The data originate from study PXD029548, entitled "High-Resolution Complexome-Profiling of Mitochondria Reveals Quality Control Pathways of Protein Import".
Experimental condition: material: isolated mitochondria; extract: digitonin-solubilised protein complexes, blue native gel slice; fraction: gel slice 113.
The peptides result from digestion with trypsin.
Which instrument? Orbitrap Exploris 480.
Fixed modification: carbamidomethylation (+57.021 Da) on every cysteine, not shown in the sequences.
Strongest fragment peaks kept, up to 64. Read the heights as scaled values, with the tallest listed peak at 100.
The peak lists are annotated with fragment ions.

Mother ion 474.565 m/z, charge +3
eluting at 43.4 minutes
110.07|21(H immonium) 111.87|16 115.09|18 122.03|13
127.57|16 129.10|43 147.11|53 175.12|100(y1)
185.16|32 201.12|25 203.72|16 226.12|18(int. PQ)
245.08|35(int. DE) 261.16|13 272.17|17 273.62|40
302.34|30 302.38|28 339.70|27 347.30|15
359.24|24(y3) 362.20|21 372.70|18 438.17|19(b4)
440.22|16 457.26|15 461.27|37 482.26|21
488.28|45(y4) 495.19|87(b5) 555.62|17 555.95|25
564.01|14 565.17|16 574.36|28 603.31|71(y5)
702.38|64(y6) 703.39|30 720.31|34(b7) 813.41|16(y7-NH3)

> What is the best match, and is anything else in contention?
* HGQDGPQVDEIAR (99%)

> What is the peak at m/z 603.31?
The signal at m/z 603.31 is annotated y5: the last 5 residues (DEIAR), charge 1+.

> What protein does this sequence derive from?
Protein EMP47 (EMP47, P43555), residues 400 to 412.